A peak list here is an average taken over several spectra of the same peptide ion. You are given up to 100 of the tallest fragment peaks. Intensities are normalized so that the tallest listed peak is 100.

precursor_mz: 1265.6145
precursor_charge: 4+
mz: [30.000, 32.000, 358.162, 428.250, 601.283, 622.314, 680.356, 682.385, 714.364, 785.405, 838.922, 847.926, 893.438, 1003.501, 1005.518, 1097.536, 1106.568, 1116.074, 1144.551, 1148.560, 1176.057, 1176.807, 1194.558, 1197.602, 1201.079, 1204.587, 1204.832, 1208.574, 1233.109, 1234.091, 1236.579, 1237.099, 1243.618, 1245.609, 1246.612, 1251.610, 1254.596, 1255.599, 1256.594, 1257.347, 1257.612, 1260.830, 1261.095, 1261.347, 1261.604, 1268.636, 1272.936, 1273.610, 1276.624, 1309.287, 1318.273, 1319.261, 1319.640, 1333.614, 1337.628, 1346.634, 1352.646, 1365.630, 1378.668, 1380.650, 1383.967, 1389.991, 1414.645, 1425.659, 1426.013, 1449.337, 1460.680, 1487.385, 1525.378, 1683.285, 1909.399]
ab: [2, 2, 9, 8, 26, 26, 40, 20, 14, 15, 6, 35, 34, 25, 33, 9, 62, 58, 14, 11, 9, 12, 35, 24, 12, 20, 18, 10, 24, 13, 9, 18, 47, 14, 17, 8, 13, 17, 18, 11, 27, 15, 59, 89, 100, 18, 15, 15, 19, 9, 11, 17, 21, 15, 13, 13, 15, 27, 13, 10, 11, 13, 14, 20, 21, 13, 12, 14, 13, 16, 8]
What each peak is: 680.356 y5 | 1005.518 y8 +LPD | 1106.568 y9 +T | 1243.618 y10 +H | 622.314 y10^2+ | 1380.650 y11 +H | 847.926 y14^2+ +VNT | 1003.501 y17^2+ +PVD | 1116.074 y19^2+ +PK | 1197.602 y20^2+ +Y | 1233.109 y21^2+ +A | 1268.636 y22^2+ +A | 1525.378 y40^3+ | 1333.614 b24^2+ | 1683.285 b30^2+ | 1272.936 b34^3+ | 1389.991 b37^3+ +HTL | 1460.680 b39^3+ +PD | 838.922 y14-18^2+ | 1378.668 y24-18^2+ | 1261.095 p-18^4+ | 1261.347 p-17^4+ | 428.250 int(KDLA) | 1261.604 p-17^4+ iso1
Sequence: ELKDLAC(+57.02)LGFSADLVMQSFC(+57.02)HTAAYPKPVDVNTHHTLPDFIMNR
Posterior probability: 0.90
PTMs: carbamidomethylation on C7 and carbamidomethylation on C20 | Calculated monoisotopic mass: 5058.4289 Da | Matched intensity: 52% | Order not shown by the fragments: E1-D4, L5-T22, P26-K27, P28-D30, V31-T33, P38-D39, F40-R44

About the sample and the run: The biological material was derived from Escherichia coli. The fragmentation method was HCD.